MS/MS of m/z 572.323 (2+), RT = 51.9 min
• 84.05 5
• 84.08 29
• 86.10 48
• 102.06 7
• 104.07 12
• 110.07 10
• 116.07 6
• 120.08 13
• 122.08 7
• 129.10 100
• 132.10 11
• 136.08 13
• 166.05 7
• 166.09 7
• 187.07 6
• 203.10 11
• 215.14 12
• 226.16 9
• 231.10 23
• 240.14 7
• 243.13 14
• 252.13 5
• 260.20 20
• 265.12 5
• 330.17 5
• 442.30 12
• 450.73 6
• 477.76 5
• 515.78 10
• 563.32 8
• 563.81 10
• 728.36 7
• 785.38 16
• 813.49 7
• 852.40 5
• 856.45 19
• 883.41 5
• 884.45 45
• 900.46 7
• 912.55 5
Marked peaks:
132.10 y1
260.20 y2
728.36 b6
785.38 b7
884.45 b8
856.45 a8
563.81 precursor-NH3^2
84.05 immonium E-H2O
84.08 immonium K-NH3
86.10 immonium L/I
102.06 immonium E
Leading candidate: RELEAEGVKL (high, 90%)
Modified residues: none | Molecular formula: C49H86N14O17 | Calculated monoisotopic mass: 1142.6295 Da | Intensity explained: 39% | Cleavages seen: 4 of 9 | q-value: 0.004 | Source protein: [F-actin]-monooxygenase MICAL1 (MICAL1, Q8TDZ2) | Precursor neutral mass: 1142.631 Da | Order not fixed by the main ion series: R1-E6

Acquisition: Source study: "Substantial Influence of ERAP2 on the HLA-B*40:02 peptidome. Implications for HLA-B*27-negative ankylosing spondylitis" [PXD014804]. The biological source of the sample is Homo sapiens. Conditions of this sample: strain: HMy2.C1R transfected with HLA-B*40:02; material: B lymphoblastoid cells; extract: HLA class I-bound peptides (W6/32 immunoaffinity, acid elution). These are peptides measured without any protease digest. Instrument: Q Exactive, HCD.